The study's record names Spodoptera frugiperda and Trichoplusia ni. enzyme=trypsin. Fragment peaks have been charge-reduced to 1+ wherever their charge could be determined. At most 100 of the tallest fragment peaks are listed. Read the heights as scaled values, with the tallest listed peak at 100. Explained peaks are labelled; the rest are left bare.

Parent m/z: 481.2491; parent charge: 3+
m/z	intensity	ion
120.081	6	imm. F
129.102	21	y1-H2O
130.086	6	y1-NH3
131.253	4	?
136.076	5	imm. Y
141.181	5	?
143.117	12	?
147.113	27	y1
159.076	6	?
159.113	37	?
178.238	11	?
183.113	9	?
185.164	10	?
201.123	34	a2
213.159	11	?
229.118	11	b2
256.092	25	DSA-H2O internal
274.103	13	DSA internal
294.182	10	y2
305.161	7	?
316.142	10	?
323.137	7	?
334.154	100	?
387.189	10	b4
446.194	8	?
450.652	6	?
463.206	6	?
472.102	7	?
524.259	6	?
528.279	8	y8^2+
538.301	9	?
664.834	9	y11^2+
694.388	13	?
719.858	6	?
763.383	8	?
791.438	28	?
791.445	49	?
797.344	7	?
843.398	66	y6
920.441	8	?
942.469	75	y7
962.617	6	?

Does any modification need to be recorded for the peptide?
No reportable modification.

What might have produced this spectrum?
{"LDSAIVYDRDFK": 0.99}

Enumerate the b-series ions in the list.
b2 and b4.

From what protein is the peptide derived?
Ribonucleoside-diphosphate reductase (LOC118281586, A0A9R0DJZ0, Spodoptera frugiperda), residues 137 to 148; the same sequence is also encoded elsewhere (other genes: 2).